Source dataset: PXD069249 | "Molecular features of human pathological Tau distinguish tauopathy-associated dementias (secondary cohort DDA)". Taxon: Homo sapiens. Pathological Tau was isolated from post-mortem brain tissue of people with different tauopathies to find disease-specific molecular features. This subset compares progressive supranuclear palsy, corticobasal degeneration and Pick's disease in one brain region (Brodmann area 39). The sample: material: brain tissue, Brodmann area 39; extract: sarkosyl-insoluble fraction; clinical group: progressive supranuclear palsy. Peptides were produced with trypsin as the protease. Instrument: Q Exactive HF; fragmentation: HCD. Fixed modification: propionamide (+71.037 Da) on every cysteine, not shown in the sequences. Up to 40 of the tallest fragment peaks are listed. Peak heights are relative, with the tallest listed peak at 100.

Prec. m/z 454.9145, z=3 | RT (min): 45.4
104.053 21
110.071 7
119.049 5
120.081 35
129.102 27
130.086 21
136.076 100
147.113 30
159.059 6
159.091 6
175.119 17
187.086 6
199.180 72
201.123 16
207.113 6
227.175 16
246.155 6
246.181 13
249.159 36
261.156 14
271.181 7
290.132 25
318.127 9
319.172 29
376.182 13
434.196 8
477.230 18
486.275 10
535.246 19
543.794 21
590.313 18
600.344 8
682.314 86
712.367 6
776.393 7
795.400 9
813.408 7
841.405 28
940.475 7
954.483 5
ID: YIDITRPEEVK - 99%
Modifications: none; Chemical formula: C61H99N15O20; Calculated mass: 1361.7191 Da; Mass error: +1.9 ppm; Matched intensity: 32%; Backbone bonds with an ion: 4 of 10; Taxon: Homo sapiens; Precursor neutral mass: 1361.722 Da
Fragment annotation:
147.11 y1
246.18 y2
486.28 y8^2+
543.79 y9^2+
129.10 y1-18
130.09 y1-17
249.16 a2
136.08 immonium Y